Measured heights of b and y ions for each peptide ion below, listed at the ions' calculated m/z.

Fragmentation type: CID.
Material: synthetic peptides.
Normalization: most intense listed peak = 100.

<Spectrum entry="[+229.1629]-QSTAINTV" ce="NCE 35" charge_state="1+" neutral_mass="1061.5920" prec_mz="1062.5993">
<moz>358.229 445.261 446.261 517.298 546.308 617.346 618.346 730.430 844.473 945.520</moz>
<rel>18 15 13 3 26 79 100 73 29 16</rel>
<ion>"b1" "b2" "y4" "y5" "b3" "b4" "y6" "b5" "b6" "b7"</ion>
</Spectrum>

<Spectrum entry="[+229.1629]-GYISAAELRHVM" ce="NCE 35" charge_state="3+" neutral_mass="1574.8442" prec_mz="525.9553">
<moz>249.127 328.189 386.186 392.710 428.229 450.255 463.747 507.263 542.287 563.339 595.840 645.337 650.371 655.371 664.370 713.904 721.408 784.413 792.445 855.451 921.488</moz>
<rel>4 4 4 2 7 4 4 16 4 4 16 4 11 9 100 16 5 5 4 2 4</rel>
<ion>"y2" "y5²⁺" "y3" "y6²⁺" "y7²⁺" "b2" "y8²⁺" "y9²⁺" "y4" "b3" "b9²⁺" "y11²⁺" "b4" "y5" "b10²⁺" "b11²⁺" "b5" "y6" "b6" "y7" "b7"</ion>
</Spectrum>

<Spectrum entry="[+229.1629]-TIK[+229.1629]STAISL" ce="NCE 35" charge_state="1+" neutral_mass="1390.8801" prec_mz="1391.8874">
<moz>444.302 801.560 888.592 948.593 989.640 1060.677 1061.677 1173.761 1260.793</moz>
<rel>1 22 11 11 18 69 11 100 33</rel>
<ion>"b2" "b3" "b4" "y7" "b5" "b6" "y8" "b7" "b8"</ion>
</Spectrum>

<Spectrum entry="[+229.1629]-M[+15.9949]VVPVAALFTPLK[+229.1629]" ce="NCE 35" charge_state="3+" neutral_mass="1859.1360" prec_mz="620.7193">
<moz>293.710 344.234 376.276 377.206 417.768 474.310 476.274 489.360 509.829 545.347 575.342 586.413 594.881 643.408 672.395 687.460 692.942 742.476 771.464 834.529 842.501 913.538 1026.622 1173.690 1274.738</moz>
<rel>2 4 39 13 2 4 3 11 3 4 9 100 11 5 3 22 2 8 4 8 6 8 9 1 1</rel>
<ion>"y3²⁺" "y4²⁺" "y1" "b1" "y5²⁺" "y6²⁺" "b2" "y2" "y7²⁺" "y8²⁺" "b3" "y3" "y9²⁺" "y10²⁺" "b4" "y4" "y11²⁺" "y12²⁺" "b5" "y5" "b6" "b7" "b8" "b9" "b10"</ion>
</Spectrum>

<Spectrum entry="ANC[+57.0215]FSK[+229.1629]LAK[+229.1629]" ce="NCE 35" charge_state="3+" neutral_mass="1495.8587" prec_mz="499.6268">
<moz>186.087 346.118 376.276 447.313 459.331 469.242 493.186 525.784 560.397 561.302 576.381 580.218 656.397 713.418</moz>
<rel>4 14 79 100 30 76 31 59 75 72 60 4 25 2</rel>
<ion>"b2" "b3" "y1" "y2" "y4²⁺" "b6²⁺" "b4" "b7²⁺" "y3" "b8²⁺" "y6²⁺" "b5" "y7²⁺" "y8²⁺"</ion>
</Spectrum>

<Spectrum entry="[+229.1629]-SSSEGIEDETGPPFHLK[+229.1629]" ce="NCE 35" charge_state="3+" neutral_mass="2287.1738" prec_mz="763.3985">
<moz>245.184 313.713 317.202 376.276 387.247 404.234 435.774 484.300 489.360 491.266 512.811 563.335 620.309 626.419 627.856 677.330 685.369 749.891 773.487 790.414 806.433 834.943 870.540 899.465 900.418 919.457 942.981 956.960 967.593 986.497 1024.614 1034.484 1125.662 1163.526 1254.704 1264.574 1321.596 1369.731 1662.770</moz>
<rel>3 15 2 51 4 3 13 100 66 6 44 57 26 59 39 27 17 7 20 38 2 15 65 4 48 34 7 24 44 4 27 67 8 28 2 18 47 2 4</rel>
<ion>"y2²⁺" "y3²⁺" "b1" "y1" "y4²⁺" "b2" "y5²⁺" "y6²⁺" "y2" "b3" "y7²⁺" "y8²⁺" "b4" "y3" "y9²⁺" "b5" "y10²⁺" "y11²⁺" "y4" "b6" "y12²⁺" "y13²⁺" "y5" "y14²⁺" "b15²⁺" "b7" "y15²⁺" "b16²⁺" "y6" "y16²⁺" "y7" "b8" "y8" "b9" "y9" "b10" "b11" "y10" "b14"</ion>
</Spectrum>

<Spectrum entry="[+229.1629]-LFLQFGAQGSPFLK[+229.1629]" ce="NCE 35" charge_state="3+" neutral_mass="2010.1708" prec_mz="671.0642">
<moz>245.184 367.244 376.276 410.760 489.360 490.323 503.300 538.819 567.329 603.407 636.428 640.864 704.893 731.465 733.481 820.513 877.534 878.534 935.555 1005.593 1006.592 1134.651 1191.672 1278.704 1280.720</moz>
<rel>2 39 49 7 32 10 2 5 2 7 12 29 2 24 100 12 22 22 7 2 17 10 2 17 5</rel>
<ion>"y2²⁺" "y4²⁺" "y1" "y5²⁺" "y2" "b2" "y7²⁺" "y8²⁺" "y9²⁺" "b3" "y3" "y10²⁺" "y11²⁺" "b4" "y4" "y5" "y6" "b5" "b6" "y7" "b7" "b8" "b9" "b10" "y10"</ion>
</Spectrum>

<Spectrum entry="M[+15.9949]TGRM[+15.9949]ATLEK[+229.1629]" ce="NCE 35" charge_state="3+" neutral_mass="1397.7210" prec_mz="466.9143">
<moz>249.090 253.163 309.705 340.646 360.229 376.276 391.170 395.747 447.712 462.213 505.318 512.234 547.315 575.826 609.248 618.402 626.350 680.285 719.450 781.333 894.417</moz>
<rel>4 4 19 4 15 62 40 4 60 6 100 44 4 19 2 35 8 4 4 10 4</rel>
<ion>"b2" "y2²⁺" "y3²⁺" "b6²⁺" "y4²⁺" "y1" "b7²⁺" "y5²⁺" "b8²⁺" "b4" "y2" "b9²⁺" "y7²⁺" "y8²⁺" "b5" "y3" "y9²⁺" "b6" "y4" "b7" "b8"</ion>
</Spectrum>

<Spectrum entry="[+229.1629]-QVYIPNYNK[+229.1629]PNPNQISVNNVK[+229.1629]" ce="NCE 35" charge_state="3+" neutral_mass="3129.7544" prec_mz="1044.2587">
<moz>352.219 358.229 376.276 401.753 457.297 475.344 565.840 589.387 620.361 671.388 703.430 728.409 733.445 776.936 789.956 802.498 830.497 838.482 889.530 895.504 944.030 944.540 955.565 1001.052 1002.615 1012.586 1065.081 1094.118 1107.604 1121.623 1130.673 1151.139 1165.139 1199.666 1214.673 1221.646 1256.208 1271.695 1328.716 1337.740 1341.769 1378.250 1387.274 1455.812 1552.865 1578.904</moz>
<rel>1 14 28 3 17 2 2 12 30 6 9 7 45 10 31 7 8 5 24 23 8 10 14 18 21 100 11 3 6 18 3 3 5 76 4 4 10 7 3 15 15 16 25 4 16 6</rel>
<ion>"y4²⁺" "b1" "y1" "y5²⁺" "b2" "y2" "y8²⁺" "y3" "b3" "y10²⁺" "y4" "y11²⁺" "b4" "y12²⁺" "b9²⁺" "y5" "b5" "b10²⁺" "y6" "b11²⁺" "b12²⁺" "b6" "y13²⁺" "b13²⁺" "y7" "y14²⁺" "b14²⁺" "y15²⁺" "b7" "b15²⁺" "y8" "y16²⁺" "b16²⁺" "y17²⁺" "b17²⁺" "b8" "y18²⁺" "b18²⁺" "b19²⁺" "y19²⁺" "y10" "b20²⁺" "y20²⁺" "y11" "y12" "b9"</ion>
</Spectrum>